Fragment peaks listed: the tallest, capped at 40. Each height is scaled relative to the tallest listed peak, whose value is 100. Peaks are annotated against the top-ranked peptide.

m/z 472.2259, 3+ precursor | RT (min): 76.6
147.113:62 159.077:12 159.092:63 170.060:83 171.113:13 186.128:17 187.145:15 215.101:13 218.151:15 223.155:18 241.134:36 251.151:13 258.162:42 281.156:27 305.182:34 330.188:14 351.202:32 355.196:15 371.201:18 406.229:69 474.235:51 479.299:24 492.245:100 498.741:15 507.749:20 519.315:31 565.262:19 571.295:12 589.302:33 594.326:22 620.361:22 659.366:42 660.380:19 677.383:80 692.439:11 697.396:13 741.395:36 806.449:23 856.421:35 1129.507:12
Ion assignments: {"y1 +K": 147.11, "y3 +GF": 351.20, "y4 +K": 479.30, "y5 +D": 594.33, "y6 +F": 741.40, "y6++": 371.20, "y7 +D": 856.42, "y9++ +GT": 507.75, "y10 +D": 1129.51, "y10++": 565.26, "y9-H2O++": 498.74, "a2": 258.16, "immonium W": 159.09}
Match: WVDGTDFDKGFK
Estimated confidence: very high
Formula: C66H91N15O20
Calculated monoisotopic mass: 1413.6565 Da
Mass error: -0.4 ppm
Matched intensity: 33%
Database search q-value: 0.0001
Order taken from the database: W1-V2, G4-T5, G10-F11

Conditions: Taxonomy: Mus musculus. Protease for the digest: trypsin. Acquisition details: instrument Orbitrap Exploris 480, fragmentation HCD.